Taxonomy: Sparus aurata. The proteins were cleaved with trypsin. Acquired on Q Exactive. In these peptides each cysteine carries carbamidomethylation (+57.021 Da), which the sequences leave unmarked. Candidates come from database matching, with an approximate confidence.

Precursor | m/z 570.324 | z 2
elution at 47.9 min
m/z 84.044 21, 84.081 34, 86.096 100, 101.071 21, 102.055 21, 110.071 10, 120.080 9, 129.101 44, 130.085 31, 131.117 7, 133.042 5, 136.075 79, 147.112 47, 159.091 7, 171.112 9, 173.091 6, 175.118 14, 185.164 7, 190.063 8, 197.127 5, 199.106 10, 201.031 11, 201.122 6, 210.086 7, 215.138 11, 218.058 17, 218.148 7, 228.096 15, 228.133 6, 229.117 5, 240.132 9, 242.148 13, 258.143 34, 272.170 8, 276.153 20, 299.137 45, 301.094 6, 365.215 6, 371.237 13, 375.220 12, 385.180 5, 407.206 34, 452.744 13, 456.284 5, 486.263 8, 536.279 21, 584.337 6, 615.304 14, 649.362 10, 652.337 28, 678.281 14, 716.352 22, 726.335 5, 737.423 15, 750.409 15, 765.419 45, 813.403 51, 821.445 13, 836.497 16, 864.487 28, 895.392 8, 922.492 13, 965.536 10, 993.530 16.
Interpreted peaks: 147.112 = y1 +K; 276.153 = y2 +E; 375.220 = y3 +V; 456.284 = y8^2; 385.180 = b3 +[Acetyl]-ADR; 652.337 = b6 +PVA; 765.419 = b7 +I; 864.487 = b8 +V; 993.530 = b9 +E; 129.101 = y1-H2O; 130.085 = y1-NH3; 258.143 = y2-H2O; 737.423 = a7; 836.497 = a8; 965.536 = a9; 84.044 = Imm-E-H2O; 84.081 = Imm-K-NH3; 86.096 = Imm-L/I; 102.055 = Imm-E
Leading candidate: [Acetyl]-ADRPVAIVEK
Conf.: 99%
PTMs: acetylation on the N-terminus
Monoisotopic mass: 1138.6346 Da
Matched intensity: 46%
Backbone bonds with an ion: 6 of 9
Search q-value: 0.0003
Protein's organism: Sparus aurata
Observed mass: 1138.633 Da
Looks chimeric with: GCTATLGNFAK/2 at m/z 570.28, with 218.058 = b2; 218.148 = y2; 365.215 = y3; 536.279 = y5; 649.362 = y6; 750.409 = y7; 821.445 = y8; 922.492 = y9